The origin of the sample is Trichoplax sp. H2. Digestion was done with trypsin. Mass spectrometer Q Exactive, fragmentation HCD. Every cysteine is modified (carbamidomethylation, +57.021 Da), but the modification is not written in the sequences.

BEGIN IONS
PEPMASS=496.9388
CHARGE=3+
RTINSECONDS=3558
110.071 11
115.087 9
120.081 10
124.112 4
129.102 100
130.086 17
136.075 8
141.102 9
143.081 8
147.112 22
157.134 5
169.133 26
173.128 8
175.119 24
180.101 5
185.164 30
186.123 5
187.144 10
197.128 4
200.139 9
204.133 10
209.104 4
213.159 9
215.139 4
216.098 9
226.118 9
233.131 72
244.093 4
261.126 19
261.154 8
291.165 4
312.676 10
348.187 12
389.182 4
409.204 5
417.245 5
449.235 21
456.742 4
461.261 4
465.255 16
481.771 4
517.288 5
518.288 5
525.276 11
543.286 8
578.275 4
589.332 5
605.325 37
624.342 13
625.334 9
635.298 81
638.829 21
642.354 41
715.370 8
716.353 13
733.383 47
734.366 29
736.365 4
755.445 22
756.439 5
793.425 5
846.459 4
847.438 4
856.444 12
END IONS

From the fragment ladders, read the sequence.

At charge 3+, a precursor m/z of 496.9388 gives a neutral mass of 1487.795 Da.

Here is the y series, read from the C-terminus and starting from water plus a proton (19.018):
y1 147.112: +128.094 = K
y2 204.133: +57.021 = G
y3 291.165: +87.032 = S
y4 348.187: +57.022 = G
y5 449.235: +101.048 = T
y6 578.275: +129.040 = E
y7 635.298: +57.023 = G
y8 734.366: +99.068 = V
Going from the last y ion to the whole peptide (MH+): 754.44 = a gap, not read here

The b ladder begins at 1.007 (a proton) and is read from the N-terminus:
b ion 543.286: +542.279 = a gap, not read here
b ion 642.354: +99.068 = V
b ion 755.445: +113.091 = L/I

Together the steps give (542.279 Da)VLVGETGSGK, with each open stretch written as its mass. Leu and Ile weigh the same, so both are written L.

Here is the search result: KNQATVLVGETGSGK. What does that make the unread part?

542.279: KNQAT, 542.281 by calculation
Whole peptide: calculated 1487.794 Da, measured 1487.795.

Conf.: high
Ions assigned: y1-H2O 129.102; y7 635.298; b6 642.354; y8 734.366; y1 147.112; b7 755.445; y5 449.235; y1-NH3 130.086; y8-H2O 716.353; b6-H2O 624.342; y4 348.187; b5-H2O 525.276; b6-H2O++ 312.676; y2 204.133; b2-NH3 226.118; b6-NH3 625.334; b5 543.286; y2-H2O 186.123; y6 578.275; y3 291.165